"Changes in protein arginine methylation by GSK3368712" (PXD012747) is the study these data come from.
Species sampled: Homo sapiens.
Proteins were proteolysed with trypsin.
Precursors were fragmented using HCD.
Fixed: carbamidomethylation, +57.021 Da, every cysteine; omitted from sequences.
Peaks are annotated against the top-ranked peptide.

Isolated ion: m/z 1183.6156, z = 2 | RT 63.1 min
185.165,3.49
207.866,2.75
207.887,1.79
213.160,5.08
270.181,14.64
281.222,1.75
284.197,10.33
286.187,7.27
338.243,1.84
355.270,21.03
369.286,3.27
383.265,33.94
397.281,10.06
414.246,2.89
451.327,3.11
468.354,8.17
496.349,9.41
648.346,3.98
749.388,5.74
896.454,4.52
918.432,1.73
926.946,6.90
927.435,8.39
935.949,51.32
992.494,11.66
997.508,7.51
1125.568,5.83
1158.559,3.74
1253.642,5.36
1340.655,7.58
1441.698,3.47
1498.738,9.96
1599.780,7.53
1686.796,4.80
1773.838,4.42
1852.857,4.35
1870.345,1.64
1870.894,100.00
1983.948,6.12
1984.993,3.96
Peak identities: 286.187 y2, 414.246 y3, 648.346 y5, 749.388 y6, 896.454 y7, 997.508 y8, 1125.568 y9, 1253.642 y10, 1340.655 y11, 1441.698 y12, 1498.738 y13, 1599.780 y14, 1686.796 y15, 1773.838 y16, 1870.894 y17, 935.949 y17^2, 1983.948 y18, 992.494 y18^2, 213.160 b2, 270.181 b3, 383.265 b4, 496.349 b5, 1852.857 y17-H2O, 926.946 y17-H2O^2, 927.435 y17-NH3^2, 185.165 a2, 355.270 a4, 468.354 a5, 284.197 internal-LGI, 397.281 internal-LGII
Suggested sequence: VLGIIPSSTGTSQQTFTSFQPR[Methyl]
Certainty: 0.99
Close rivals: none close
Calculated monoisotopic mass: 2365.2278 Da | Mass error: -4.7 ppm | Share of listed intensity explained: 94% | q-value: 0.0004 | Protein: Nucleosome-remodeling factor subunit BPTF (BPTF, Q12830) | Species: Homo sapiens